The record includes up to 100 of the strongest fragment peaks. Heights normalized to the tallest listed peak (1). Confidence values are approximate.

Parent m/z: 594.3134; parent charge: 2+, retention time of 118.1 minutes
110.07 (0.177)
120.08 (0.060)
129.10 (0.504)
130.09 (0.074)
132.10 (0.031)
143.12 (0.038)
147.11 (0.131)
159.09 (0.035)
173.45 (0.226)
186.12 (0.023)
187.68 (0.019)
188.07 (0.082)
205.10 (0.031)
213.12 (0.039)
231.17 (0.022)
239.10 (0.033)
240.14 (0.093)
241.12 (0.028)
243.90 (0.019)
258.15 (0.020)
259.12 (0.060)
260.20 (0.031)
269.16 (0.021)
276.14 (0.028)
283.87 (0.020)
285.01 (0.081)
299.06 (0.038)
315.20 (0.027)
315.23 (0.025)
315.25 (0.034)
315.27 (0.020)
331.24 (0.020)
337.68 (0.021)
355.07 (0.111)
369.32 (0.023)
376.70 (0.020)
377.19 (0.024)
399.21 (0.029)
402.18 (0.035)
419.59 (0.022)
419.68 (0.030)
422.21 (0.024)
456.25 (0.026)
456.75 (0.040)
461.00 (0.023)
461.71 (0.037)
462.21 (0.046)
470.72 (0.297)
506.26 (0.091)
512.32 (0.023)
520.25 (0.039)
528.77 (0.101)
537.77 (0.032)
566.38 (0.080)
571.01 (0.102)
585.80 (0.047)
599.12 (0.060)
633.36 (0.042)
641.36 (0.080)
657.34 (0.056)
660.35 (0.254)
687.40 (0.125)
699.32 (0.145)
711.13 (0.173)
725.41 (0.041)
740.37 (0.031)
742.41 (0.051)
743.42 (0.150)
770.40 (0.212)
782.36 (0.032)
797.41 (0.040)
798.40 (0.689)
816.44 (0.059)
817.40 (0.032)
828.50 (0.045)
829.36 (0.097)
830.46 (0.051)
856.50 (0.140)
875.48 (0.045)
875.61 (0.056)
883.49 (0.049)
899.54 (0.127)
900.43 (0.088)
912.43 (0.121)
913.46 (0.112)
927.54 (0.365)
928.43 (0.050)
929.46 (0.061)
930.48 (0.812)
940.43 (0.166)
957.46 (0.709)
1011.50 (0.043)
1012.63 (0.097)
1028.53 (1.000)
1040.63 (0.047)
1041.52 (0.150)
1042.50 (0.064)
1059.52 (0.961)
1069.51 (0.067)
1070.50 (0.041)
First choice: KENERWNVI (secure)
Share of listed intensity explained: 36%
Protein match: Asparagine--tRNA ligase, cytoplasmic (NARS1, O43776)
Organism: Homo sapiens
Observed mass: 1186.612 Da
Order not shown by the fragments: none
Fragment matches: {"y1": 132.10, "y2": 231.17, "y5": 687.40, "y6": 816.44, "y7": 930.48, "y8": 1059.52, "b2": 258.15, "b5": 657.34, "b6^2+": 422.21, "b7": 957.46, "b8^2+": 528.77, "y7-NH3": 913.46, "y8-H2O": 1041.52, "y8-NH3": 1042.50, "b2-H2O": 240.14, "b2-NH3": 241.12, "b7-NH3": 940.43, "b7-NH3^2+": 470.72, "b8-NH3^2+": 520.25, "a7": 929.46, "parent-NH3^2+": 585.80, "immonium W": 159.09}

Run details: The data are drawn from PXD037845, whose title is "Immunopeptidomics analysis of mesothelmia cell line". Organism(s): Homo sapiens. The experiment did not involve protease digestion of the sample. Acquired on Orbitrap Fusion.